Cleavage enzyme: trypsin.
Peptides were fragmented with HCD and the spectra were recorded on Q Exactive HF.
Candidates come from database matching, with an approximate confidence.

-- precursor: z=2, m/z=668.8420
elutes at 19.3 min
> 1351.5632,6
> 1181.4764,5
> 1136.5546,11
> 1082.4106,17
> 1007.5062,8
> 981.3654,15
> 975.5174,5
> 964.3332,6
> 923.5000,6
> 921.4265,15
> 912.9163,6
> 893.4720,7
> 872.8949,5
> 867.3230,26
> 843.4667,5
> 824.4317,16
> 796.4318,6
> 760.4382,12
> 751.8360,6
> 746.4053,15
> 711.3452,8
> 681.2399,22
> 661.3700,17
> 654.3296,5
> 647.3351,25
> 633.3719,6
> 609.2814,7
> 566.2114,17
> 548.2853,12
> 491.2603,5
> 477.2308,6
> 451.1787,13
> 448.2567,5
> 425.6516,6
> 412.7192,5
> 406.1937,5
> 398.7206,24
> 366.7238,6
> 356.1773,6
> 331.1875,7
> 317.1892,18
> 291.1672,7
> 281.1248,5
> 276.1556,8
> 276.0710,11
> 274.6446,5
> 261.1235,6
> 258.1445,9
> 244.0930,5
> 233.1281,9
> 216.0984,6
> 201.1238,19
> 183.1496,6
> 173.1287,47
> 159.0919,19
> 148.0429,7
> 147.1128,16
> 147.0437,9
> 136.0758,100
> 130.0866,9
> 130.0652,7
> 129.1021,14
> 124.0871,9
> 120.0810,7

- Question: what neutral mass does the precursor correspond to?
  The calculation (m/z − 1.00728) × 2 returns 1335.669 Da.

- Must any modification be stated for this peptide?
  The answer is no.

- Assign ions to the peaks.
  y1+ +K	147.1128
y3+ +GS	291.1672
y4+ +D	406.1937
y5+ +A	477.2308
y7+ +GL	647.3351
y8+ +V	746.4053
y9+ +F	893.4720
y10+ +N	1007.5062
y11+ +E	1136.5546
b2+ +TV	201.1238
y1-H2O+	129.1021
y1-NH3+	130.0866
a2+	173.1287
int. ADG	244.0930
immonium F	120.0810

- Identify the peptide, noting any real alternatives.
  TVENFVGLADGSK
ID confidence: 0.99